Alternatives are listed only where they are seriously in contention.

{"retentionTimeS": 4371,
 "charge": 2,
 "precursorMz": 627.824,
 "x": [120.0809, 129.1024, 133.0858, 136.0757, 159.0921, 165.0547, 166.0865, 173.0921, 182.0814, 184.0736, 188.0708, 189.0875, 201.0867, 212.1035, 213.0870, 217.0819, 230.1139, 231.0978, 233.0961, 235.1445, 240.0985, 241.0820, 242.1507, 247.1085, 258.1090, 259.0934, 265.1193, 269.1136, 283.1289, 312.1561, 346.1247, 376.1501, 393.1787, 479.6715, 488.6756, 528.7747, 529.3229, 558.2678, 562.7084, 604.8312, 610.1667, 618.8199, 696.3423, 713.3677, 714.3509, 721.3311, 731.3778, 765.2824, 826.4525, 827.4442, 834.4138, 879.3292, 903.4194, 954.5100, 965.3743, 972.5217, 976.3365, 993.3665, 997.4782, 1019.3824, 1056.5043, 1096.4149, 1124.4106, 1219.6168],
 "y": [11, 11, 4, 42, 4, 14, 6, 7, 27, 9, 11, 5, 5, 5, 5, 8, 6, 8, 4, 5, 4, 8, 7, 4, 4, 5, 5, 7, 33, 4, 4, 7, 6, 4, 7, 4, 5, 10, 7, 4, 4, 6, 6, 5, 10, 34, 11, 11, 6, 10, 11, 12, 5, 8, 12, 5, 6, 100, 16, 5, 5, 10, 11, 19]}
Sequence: QEKMTILQTY (0.90)
Modifications: none
Formula: C55H91N13O18S
Calculated monoisotopic mass: 1253.6326 Da
Share of listed intensity explained: 29%
Backbone bonds with an ion: 4 of 9
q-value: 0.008
Protein match: V-type proton ATPase subunit G 1 (ATP6V1G1, O75348)
Organism: Homo sapiens
Residues the ladder does not order: Q1-E2, K3-I6, L7-Q8
Explained peaks: 136.0757: imm. Y; 182.0814: y1; 230.1139: a2; 240.0985: b2-H2O; 241.0820: b2-NH3; 258.1090: b2; 265.1193: y2-H2O; 283.1289: y2; 393.1787: y3-H2O; 528.7747: b9-NH3^2+; 618.8199: precursor-H2O^2+; 713.3677: b6-H2O; 714.3509: b6-NH3; 731.3778: b6; 826.4525: b7-H2O; 954.5100: b8-H2O; 972.5217: b8

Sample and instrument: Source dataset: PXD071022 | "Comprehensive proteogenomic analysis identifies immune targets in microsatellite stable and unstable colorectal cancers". In terms of species, the sample is from Homo sapiens. Experimental condition: material: primary tumor tissue (sigmoid colon); clinical group: colon adenocarcinoma; extract: HLA class I peptides (W6/32 immunoprecipitation). Protease digestion: not performed. Instrument: Orbitrap Ascend.